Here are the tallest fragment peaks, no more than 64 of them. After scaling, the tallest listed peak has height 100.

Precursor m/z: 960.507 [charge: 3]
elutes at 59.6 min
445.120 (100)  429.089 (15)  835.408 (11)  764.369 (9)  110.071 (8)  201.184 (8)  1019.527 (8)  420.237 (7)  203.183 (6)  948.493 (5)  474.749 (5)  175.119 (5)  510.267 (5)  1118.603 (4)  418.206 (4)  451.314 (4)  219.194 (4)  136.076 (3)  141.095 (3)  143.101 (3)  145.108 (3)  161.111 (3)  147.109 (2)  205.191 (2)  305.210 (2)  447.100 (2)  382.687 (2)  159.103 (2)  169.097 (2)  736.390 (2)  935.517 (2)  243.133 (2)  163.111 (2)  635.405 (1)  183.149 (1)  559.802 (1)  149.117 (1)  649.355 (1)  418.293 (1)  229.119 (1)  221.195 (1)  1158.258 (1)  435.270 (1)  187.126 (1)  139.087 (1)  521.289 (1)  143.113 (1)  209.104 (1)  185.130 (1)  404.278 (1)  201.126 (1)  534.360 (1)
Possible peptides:
1. [iTRAQ8plex]-DTQDALAVVIEVANHANDTM[Oxidation]K[iTRAQ8plex], very likely, 90%
Modifications: an iTRAQ 8-plex tag on the N-terminus, oxidation on M20 and an iTRAQ 8-plex tag on K21; Chemical formula: C108[13C]14H203N33[15N]2O42S; Intensity explained: 24%; Bonds covered: 8 of 20; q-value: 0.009; Protein match: FYVE, RhoGEF and PH domain containing 6 (Fgd6, A0A0G2K7L6); Observed mass: 2878.499 Da; Residues whose order the peaks leave open: Q3-D4, V9-M20
Peak labels:
m/z 110.071: H immonium
m/z 305.210: tag ion
m/z 420.237: b1
m/z 451.314: y1
m/z 521.289: b2
m/z 534.360: y2-CH4SO
m/z 635.405: y3-CH4SO
m/z 764.369: b4
m/z 835.408: b5
m/z 935.517: y6-CH4SO
m/z 948.493: b6
m/z 1019.527: b7
m/z 1118.603: b8

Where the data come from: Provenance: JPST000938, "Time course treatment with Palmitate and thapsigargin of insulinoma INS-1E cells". The sample was sourced from Rattus rattus. Recorded for this sample: material: INS-1E insulinoma cells; strain: INS-1E. The protease here was trypsin. Acquisition: HCD on LTQ Orbitrap Velos.